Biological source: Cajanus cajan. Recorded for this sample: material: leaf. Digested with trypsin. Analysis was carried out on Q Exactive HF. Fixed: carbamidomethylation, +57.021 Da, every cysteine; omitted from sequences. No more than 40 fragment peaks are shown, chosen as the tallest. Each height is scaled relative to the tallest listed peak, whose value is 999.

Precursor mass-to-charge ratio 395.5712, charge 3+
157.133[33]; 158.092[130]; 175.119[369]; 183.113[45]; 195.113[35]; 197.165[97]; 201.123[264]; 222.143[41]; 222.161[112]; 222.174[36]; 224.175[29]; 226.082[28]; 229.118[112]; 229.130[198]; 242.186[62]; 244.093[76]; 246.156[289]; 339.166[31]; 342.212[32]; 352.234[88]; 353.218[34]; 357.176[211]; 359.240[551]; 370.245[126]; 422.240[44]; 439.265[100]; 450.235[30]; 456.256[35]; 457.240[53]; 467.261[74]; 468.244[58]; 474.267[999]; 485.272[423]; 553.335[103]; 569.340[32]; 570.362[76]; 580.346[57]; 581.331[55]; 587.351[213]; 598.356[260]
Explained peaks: y1+ at 175.119; y2+ at 246.156; y3+ at 359.240; y4+ at 474.267; y5+ at 587.351; b2+ at 242.186; b3+ at 370.245; b4+ at 485.272; b5+ at 598.356; y1-NH3+ at 158.092; y2-NH3+ at 229.130; y3-NH3+ at 342.212; y4-H2O+ at 456.256; y4-NH3+ at 457.240; y5-H2O+ at 569.340; b2-H2O+ at 224.175; b3-H2O+ at 352.234; b3-NH3+ at 353.218; b4-H2O+ at 467.261; b4-NH3+ at 468.244; b5-H2O+ at 580.346; b5-NH3+ at 581.331; a5+ at 570.362; int(DL-CO) at 201.123; int(DL) at 229.118; int(QD) at 244.093; int(LQD) at 357.176
Leading candidate: KLQDLLDIAR
Probability correct: 99%
Elemental formula: C52H93N15O16; Matched intensity: 87%; Backbone bonds with an ion: 8 of 9